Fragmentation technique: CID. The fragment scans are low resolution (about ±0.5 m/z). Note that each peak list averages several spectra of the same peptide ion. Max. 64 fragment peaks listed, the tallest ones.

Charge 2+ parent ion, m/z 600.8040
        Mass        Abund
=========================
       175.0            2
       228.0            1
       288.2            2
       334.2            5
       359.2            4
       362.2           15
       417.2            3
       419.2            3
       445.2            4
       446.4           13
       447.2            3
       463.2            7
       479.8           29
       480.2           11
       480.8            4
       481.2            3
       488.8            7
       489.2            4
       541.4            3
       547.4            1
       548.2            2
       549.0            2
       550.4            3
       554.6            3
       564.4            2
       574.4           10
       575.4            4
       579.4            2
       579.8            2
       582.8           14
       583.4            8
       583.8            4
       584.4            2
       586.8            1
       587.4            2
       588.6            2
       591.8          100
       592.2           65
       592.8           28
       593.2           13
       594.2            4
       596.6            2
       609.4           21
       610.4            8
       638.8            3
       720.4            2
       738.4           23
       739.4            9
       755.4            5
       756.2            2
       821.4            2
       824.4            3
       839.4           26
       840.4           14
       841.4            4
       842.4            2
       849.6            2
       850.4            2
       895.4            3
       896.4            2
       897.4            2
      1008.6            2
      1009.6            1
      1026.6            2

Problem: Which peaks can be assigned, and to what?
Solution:
y2 288.2
a3 334.2
y3 359.2
b3 362.2
b4-H2O 445.2
y4 446.4
y4+i 447.2
b4 463.2
y8-H2O²⁺ 479.8
y8²⁺ 488.8
b5-H2O 574.4
b5-H2O+i 575.4
precursor-H2O²⁺ 591.8
y5 609.4
y5+i 610.4
y6-H2O 720.4
y6 738.4
y6+i 739.4
b6 755.4
y7-H2O 821.4
b7-H2O 824.4
y7 839.4
y7+i 840.4
b8-H2O 895.4

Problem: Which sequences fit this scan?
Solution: Q(pyro)IHTEYSALR, 0.99